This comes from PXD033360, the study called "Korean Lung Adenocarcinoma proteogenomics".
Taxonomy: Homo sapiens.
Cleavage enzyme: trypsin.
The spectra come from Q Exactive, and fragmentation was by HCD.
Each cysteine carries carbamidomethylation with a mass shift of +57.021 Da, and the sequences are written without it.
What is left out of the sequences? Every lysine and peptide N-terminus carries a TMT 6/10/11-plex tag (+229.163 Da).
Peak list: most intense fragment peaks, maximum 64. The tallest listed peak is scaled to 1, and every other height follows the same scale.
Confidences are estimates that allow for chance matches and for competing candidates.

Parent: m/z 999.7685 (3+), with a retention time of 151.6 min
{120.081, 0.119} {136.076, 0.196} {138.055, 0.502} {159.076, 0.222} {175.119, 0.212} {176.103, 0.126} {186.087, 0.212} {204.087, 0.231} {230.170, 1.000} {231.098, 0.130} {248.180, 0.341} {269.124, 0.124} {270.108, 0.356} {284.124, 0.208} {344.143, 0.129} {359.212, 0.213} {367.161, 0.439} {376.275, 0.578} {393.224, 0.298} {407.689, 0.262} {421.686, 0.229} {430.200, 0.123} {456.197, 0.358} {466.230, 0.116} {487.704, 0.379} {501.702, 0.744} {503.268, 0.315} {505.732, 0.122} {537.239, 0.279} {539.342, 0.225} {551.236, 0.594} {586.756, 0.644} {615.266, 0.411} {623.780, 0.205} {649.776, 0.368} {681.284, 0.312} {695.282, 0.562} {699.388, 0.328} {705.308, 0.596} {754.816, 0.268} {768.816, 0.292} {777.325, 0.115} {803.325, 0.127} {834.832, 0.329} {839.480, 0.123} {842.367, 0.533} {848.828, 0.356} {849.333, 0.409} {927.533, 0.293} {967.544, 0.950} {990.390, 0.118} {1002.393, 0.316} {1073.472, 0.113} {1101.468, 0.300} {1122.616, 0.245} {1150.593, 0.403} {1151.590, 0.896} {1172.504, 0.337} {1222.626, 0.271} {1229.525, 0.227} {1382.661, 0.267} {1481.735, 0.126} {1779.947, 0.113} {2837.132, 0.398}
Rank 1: ACEDHCVAGCFCPEGTVLDDIGQTG, probability 0.85
Chemical formula: C119[13C]4H190N33[15N]O45S4
Mass error: +7.5 ppm
Share of listed intensity explained: 41%
Backbone bonds with an ion: 10 of 24
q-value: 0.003
Protein match: Mucin-5AC (MUC5AC, P98088)
Residues: 363-387
Taxon: Homo sapiens
Peptide ends: one end was not made by the enzyme
Residues whose order the peaks leave open: A1-D4, P13-G15, T16-G25
Fragment annotation:
mz,ion
230.170,tag ion
501.702,b6^2
586.756,b8^2
705.308,b4
551.236,b7^2
695.282,b10^2
842.367,b5
615.266,b9^2
849.333,b12^2+i
848.828,b12^2
1172.504,b8
1002.393,b6
1101.468,b7
768.816,b11^2
421.686,b5^2
1229.525,b9
159.076,y2-H2O
284.124,int(PEG)
344.143,int(LDD)
120.081,imm. F
990.390,b15^2
1073.472,a7